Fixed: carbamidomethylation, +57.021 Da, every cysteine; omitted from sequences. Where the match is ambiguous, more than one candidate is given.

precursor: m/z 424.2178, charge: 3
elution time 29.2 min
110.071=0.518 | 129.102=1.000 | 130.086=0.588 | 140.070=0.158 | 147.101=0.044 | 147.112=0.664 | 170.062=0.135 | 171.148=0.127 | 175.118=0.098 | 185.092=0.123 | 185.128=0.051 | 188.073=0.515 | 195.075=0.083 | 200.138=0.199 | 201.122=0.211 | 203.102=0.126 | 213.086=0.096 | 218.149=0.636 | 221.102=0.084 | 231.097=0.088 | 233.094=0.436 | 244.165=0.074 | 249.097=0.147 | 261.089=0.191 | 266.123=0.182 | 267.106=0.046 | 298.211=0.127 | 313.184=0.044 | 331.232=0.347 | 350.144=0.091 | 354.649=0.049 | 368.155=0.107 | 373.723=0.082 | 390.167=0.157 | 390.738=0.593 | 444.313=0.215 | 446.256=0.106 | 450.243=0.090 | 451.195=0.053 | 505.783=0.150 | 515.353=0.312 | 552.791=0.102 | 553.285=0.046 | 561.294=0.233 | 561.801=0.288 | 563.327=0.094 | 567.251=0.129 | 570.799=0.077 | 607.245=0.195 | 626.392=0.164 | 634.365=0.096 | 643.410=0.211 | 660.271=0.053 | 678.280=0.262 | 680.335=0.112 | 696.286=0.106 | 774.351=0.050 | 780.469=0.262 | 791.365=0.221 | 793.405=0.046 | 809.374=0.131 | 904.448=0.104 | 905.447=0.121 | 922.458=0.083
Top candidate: METEHQALLAK
Conf.: 99%
PTMs: none; Elemental formula: C54H91N15O18S; Bond coverage: 8 of 10; Taxon: Homo sapiens; Order not shown by the fragments: M1-E2, T3-E4
Peak identities: 147.11 y1 | 218.15 y2 | 331.23 y3 | 444.31 y4 | 515.35 y5 | 643.41 y6 | 780.47 y7 | 390.74 y7++ | 505.78 y9++ | 261.09 b2 | 129.10 y1-H2O | 130.09 y1-NH3 | 200.14 y2-H2O | 201.12 y2-NH3 | 446.26 y8-H2O++ | 561.29 y10-H2O++ | 233.09 a2 | 185.13 AL internal | 203.10 ET-CO internal | 213.09 ET-H2O internal | 231.10 ET internal | 249.10 EH-H2O internal | 266.12 HQ internal | 267.11 EH internal | 298.21 ALL internal | 313.18 QAL internal | 350.14 TEH-H2O internal | 368.16 TEH internal | 450.24 HQAL internal | 110.07 H immonium | 561.80 y10-H2O++ isotope

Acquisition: Sampled organism(s): Homo sapiens. Peptide fragmentation: HCD.